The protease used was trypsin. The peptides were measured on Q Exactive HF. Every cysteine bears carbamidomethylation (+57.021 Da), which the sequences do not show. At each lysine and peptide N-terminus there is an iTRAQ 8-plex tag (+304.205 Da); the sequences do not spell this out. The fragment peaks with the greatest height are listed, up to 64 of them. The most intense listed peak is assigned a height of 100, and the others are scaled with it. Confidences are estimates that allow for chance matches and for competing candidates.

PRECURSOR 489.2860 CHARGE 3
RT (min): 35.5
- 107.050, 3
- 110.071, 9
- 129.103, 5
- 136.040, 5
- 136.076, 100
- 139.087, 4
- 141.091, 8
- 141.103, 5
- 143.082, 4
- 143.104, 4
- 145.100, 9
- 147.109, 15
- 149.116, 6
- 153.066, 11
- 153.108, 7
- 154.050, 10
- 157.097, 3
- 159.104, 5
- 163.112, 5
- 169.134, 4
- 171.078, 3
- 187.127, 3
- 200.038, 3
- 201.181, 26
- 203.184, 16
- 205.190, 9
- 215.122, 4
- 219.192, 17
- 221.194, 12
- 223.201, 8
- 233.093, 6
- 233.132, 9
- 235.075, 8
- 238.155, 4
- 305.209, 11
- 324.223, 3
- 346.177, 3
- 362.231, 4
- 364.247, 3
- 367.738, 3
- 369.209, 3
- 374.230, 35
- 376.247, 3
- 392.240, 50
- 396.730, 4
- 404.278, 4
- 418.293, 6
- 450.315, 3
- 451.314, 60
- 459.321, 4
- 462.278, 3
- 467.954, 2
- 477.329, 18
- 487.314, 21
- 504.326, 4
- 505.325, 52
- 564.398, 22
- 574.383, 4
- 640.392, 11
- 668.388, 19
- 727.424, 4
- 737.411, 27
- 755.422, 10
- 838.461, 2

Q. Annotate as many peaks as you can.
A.
y1 +K 451.314
y2 +I 564.398
b1 +S 392.240
b2 +L 505.325
b3 +Y 668.388
b4 +S 755.422
b2-H2O 487.314
b4-H2O 737.411
b5-CH4SO 838.461
a1 364.247
a2 477.329
a3 640.392
a4 727.424
prec-CH4SO+++ 467.954
int(SM[Oxidation]) 235.075
immonium Y 136.076
intact tag 305.209

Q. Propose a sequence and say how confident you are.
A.
* SLYSM[Oxidation]IK (99%)

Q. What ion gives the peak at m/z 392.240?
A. The ion b1 accounts for m/z 392.240: the first residue (S), charge 1+.

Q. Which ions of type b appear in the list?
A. b1, b2, b3 and b4.

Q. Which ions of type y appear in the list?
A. y1 and y2.